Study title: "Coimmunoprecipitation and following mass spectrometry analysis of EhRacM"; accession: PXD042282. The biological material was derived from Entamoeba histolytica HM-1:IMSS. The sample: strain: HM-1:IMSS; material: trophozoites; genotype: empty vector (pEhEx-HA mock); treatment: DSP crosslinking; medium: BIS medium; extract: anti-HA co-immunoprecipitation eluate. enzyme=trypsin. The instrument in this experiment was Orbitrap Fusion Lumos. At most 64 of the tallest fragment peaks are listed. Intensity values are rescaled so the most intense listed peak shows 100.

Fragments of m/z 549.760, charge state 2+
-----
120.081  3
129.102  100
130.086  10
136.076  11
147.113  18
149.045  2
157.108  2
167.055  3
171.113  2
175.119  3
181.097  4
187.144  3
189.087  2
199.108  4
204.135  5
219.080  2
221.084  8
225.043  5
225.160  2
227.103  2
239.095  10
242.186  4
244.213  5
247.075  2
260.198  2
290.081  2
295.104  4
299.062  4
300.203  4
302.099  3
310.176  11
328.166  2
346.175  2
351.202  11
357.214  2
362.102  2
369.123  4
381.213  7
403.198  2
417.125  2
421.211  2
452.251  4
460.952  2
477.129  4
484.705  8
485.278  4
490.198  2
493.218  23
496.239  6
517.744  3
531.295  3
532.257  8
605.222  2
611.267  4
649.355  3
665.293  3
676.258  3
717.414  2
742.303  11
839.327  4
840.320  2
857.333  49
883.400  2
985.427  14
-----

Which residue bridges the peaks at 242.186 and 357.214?
The interval measures 115.028 and matches aspartate (D), residue mass 115.027.

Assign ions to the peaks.
y1 +K: 147.113
y2 +Y: 310.176
y3 +A: 381.213
y4 +D: 496.239
y5 +D: 611.267
y6 +M: 742.303
y7 +D: 857.333
y8 +K: 985.427
y8++: 493.218
b2 +IK: 242.186
b3 +D: 357.214
y1-H2O: 129.102
y1-NH3: 130.086
y7-H2O: 839.327
y8-NH3++: 484.705
b2-NH3: 225.160
internal DM-CO: 219.080
internal DM: 247.075
internal DDA: 302.099
internal DMD: 362.102
internal DMDD: 477.129
internal KDMD: 490.198
Imm-Y: 136.076

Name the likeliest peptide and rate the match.
IKDMDDAYK
Reliability: 99%

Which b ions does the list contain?
b2 and b3.

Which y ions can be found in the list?
y1, y2, y3, y4, y5, y6, y7 and y8.